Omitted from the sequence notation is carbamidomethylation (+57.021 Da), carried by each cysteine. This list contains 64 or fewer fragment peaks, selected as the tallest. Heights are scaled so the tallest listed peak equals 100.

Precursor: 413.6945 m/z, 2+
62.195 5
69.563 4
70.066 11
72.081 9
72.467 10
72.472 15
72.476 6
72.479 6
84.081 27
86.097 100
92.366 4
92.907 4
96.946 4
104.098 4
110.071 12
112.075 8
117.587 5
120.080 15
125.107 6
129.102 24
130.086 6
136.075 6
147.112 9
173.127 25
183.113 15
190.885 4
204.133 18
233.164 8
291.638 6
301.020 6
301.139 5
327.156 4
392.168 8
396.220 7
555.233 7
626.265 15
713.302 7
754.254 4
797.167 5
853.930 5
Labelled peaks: 86.10 L/I immonium, 173.13 a2, 626.27 y5, 183.11 b2-H2O, 392.17 y3, 555.23 y4, 713.30 y6, 136.08 Y immonium
Sequence: LSAYGCR (0.99)
PTMs: only the fixed ones; Elemental formula: C34H55N11O11S; Backbone bonds with an ion: 4 of 6; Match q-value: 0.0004; Protein match: Cobalt-precorrin-8X methylmutase (cbiC, A0A0K2GAX8); Measured neutral mass: 825.374 Da; Stretches of unproven order: G5-R7

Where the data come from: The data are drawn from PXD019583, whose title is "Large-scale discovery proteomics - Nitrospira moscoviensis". The sample was prepared from Nitrospira moscoviensis. Sample details: run type: fraction series; strain: M-1; genome: NZ_CP011801.1; material: cells; medium: NOB mineral salts medium with nitrite; setting: membrane bioreactor, steady state; extract: soluble protein fraction, high pH reversed-phase fractionated; fraction: high pH fraction 4. The digestion used trypsin. Spectrometer: Q Exactive.